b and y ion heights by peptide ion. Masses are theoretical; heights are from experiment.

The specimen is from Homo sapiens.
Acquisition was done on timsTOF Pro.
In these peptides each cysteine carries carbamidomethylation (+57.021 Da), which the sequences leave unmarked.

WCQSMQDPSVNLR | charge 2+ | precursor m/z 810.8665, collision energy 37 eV
mass=800.426, height=100 = y7
mass=928.485, height=71 = y8
mass=501.314, height=64 = y4
mass=693.248, height=61 = b5
mass=685.399, height=57 = y6
mass=588.346, height=54 = y5
mass=1274.616, height=52 = y11
mass=821.307, height=46 = b6
mass=936.334, height=37 = b7
mass=1146.557, height=34 = y10
mass=1059.525, height=23 = y9
mass=347.117, height=6 = b2
mass=562.208, height=6 = b4

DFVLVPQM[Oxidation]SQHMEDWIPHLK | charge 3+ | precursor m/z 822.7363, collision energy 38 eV
mass=946.943, height=100 = y15++
mass=1053.019, height=88 = y17++
mass=996.477, height=75 = y16++
mass=494.309, height=72 = y4
mass=908.499, height=64 = y7
mass=263.103, height=63 = b2
mass=1168.582, height=62 = y9
mass=475.255, height=55 = b4
mass=607.393, height=50 = y5
mass=1037.542, height=50 = y8
mass=362.171, height=49 = b3
mass=397.256, height=44 = y3
mass=793.472, height=41 = y6
mass=574.324, height=36 = b5
mass=1305.641, height=33 = y10
mass=1667.767, height=28 = y13
mass=1033.502, height=22 = b9

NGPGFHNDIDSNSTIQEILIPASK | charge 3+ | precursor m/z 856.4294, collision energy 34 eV
mass=402.235, height=100 = y4
mass=499.798, height=93 = y9++
mass=326.146, height=86 = b4
mass=849.379, height=76 = b16++
mass=728.808, height=72 = b14++
mass=970.443, height=56 = b18++
mass=515.319, height=55 = y5
mass=628.403, height=54 = y6
mass=913.901, height=53 = b17++
mass=556.340, height=52 = y10++
mass=1083.527, height=48 = b20++
mass=1299.752, height=48 = y12
mass=305.182, height=46 = y3
mass=741.487, height=46 = y7
mass=1026.985, height=44 = b19++
mass=750.917, height=40 = y14++
mass=870.529, height=40 = y8
mass=998.588, height=39 = y9
mass=1067.454, height=36 = b10
mass=1048.037, height=36 = y19++
mass=1355.561, height=36 = b13
mass=1111.672, height=26 = y10
mass=1154.486, height=25 = b11
mass=1268.529, height=14 = b12
mass=678.284, height=8 = b13++